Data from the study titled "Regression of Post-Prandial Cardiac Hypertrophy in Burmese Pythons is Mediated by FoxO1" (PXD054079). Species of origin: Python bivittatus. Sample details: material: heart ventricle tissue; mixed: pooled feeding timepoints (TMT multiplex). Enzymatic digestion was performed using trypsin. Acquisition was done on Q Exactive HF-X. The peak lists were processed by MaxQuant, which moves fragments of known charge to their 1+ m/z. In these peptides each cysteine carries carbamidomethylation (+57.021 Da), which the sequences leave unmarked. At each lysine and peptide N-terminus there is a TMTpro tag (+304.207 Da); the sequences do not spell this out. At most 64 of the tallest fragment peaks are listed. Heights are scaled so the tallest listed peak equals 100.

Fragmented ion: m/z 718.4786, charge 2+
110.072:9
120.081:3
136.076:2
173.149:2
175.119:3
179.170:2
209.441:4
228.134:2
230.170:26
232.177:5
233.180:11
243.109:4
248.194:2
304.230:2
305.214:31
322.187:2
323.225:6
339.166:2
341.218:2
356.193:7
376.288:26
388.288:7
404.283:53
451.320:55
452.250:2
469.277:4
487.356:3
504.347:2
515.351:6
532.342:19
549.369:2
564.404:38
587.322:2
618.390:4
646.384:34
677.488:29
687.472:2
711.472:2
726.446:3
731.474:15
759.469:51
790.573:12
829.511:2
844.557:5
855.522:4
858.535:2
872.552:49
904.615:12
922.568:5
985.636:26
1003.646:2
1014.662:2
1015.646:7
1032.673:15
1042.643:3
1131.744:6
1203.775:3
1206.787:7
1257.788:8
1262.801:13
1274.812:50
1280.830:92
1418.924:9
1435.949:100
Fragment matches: 451.32: y1; 564.40: y2; 677.49: y3; 790.57: y4; 904.62: y5; 1032.67: y6; 404.28: b1; 532.34: b2; 646.38: b3; 759.47: b4; 872.55: b5; 985.64: b6; 1015.65: y6-NH3; 855.52: b5-NH3; 376.29: a1; 504.35: a2; 618.39: a3; 731.47: a4; 844.56: a5; 1435.95: p; 228.13: int. NL; 243.11: int. QN; 341.22: int. NLL; 356.19: int. QNL; 469.28: int. QNLL; 305.21: tag ion
Rank 1: VQNLLLK
Confidence: high
Modified residues: only the fixed ones | Chemical formula: C54[13C]14H120N12[15N]4O16 | Calculated mass: 1434.9419 Da | Mass error: +0.5 ppm | Share of listed intensity explained: 66% | Backbone bonds with an ion: 6 of 6 | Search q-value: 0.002 | Organism: Python bivittatus